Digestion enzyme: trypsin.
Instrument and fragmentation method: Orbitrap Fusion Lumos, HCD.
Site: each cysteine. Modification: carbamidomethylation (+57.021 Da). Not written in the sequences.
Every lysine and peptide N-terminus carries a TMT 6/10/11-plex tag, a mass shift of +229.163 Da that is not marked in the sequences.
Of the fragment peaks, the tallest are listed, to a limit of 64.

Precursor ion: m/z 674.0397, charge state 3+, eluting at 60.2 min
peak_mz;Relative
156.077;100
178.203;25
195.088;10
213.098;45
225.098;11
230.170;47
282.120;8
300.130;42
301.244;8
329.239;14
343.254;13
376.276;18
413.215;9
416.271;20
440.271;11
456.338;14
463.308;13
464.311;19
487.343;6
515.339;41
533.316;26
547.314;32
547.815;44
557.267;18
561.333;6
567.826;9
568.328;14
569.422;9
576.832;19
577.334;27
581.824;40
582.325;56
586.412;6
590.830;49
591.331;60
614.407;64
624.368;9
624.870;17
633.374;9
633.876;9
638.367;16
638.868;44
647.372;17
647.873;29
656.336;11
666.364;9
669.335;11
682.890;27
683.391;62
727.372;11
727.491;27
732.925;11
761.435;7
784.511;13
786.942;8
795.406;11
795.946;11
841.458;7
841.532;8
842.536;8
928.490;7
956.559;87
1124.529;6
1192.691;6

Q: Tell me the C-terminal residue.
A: Histidine, written H.

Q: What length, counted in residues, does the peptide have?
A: The peptide is 19 residues long.

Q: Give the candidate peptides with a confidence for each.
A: VSVVLGGDHSLAVGSISGH (confidence 99%)

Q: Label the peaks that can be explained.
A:
y1: 156.077
y2-H2O: 195.088
y2: 213.098
HS internal: 225.098
tag ion: 230.170
y3-H2O: 282.120
y3: 300.130
a1: 301.244
b1: 329.239
y4: 413.215
b2: 416.271
a3: 487.343
b3: 515.339
b9(2+): 547.314
y6: 557.267
b10-H2O(2+): 581.824
b10-H2O(2+)+i: 582.325
a4: 586.412
b10(2+): 590.830
b10(2+)+i: 591.331
b4: 614.407
b11-H2O(2+): 638.367
b11(2+): 647.372
y7: 656.336
b12(2+): 682.890
y8: 727.372
b5: 727.491
b6: 784.511
b7: 841.532
b8: 956.559

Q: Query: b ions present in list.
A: b1, b2, b3, b4, b5, b6, b7, b8, b9, b10, b11 and b12.

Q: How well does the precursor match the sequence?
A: The calculated m/z comes out at 674.0390, for an error of +1.0 ppm.

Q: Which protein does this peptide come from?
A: Arginase-1 (Arg1, Q61176), residues 93 to 111.